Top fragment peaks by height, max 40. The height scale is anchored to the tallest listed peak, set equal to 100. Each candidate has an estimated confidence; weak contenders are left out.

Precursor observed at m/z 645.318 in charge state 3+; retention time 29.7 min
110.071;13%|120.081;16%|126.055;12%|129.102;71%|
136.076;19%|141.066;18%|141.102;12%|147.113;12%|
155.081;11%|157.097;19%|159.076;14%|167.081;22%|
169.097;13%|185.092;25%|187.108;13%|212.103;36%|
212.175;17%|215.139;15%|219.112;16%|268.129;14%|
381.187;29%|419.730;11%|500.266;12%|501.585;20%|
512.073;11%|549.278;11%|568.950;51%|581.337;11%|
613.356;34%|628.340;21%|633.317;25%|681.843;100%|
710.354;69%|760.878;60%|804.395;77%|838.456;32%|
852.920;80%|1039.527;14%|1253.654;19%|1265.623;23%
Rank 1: ASAPSTGPPESNPFRSGFK (confidence 99%)
Molecular formula: C85H128N24O28
Calculated mass: 1932.9330 Da
Bond coverage: 10 of 18
Precursor neutral mass: 1932.932 Da
Fragment matches: 120.081 is immonium F; 129.102 is y1-H2O; 141.066 is b2-H2O; 141.102 is int(AP-CO); 147.113 is y1; 155.081 is int(GP); 157.097 is int(PS-CO); 159.076 is b2; 167.081 is int(PS-H2O); 169.097 is int(AP); 185.092 is int(PS); 212.103 is b3-H2O; 419.730 is y7^2; 568.950 is y16^3; 633.317 is y11^2; 681.843 is y12^2; 710.354 is y13^2; 760.878 is y14^2; 804.395 is y15^2; 838.456 is y7; 852.920 is y16^2; 1039.527 is y9; 1265.623 is y11

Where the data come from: This sample is of Diaphorina citri origin. These are peptides measured without any protease digest. Run on Orbitrap Fusion Lumos.